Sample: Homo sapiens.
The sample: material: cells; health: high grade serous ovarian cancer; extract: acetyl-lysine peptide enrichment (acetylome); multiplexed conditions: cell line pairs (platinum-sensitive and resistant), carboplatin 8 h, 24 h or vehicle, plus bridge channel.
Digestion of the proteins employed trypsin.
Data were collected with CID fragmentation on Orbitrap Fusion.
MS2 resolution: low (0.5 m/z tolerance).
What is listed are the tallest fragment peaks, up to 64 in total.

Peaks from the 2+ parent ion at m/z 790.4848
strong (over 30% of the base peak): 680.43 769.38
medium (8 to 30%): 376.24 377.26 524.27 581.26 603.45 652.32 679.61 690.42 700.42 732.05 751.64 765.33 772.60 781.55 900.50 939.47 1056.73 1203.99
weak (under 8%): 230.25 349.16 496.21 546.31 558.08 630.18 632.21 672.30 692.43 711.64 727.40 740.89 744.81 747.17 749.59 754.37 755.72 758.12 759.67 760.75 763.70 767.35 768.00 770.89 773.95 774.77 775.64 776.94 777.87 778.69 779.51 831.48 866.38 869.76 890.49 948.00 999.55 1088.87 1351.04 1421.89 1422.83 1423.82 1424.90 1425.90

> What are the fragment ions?
376.24: y_1
546.31: y_2
603.45: y_3
690.42: y_4
900.50: y_6
999.55: y_7
1056.73: y_8
377.26: b_1
524.27: b_2
581.26: b_3
680.43: b_4
890.49: b_6
349.16: a_1
652.32: a_4
781.55: p-H2O++

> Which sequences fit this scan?
(+229.16)-FFGVIPSGK(+42.01)K(+229.16) [0.99]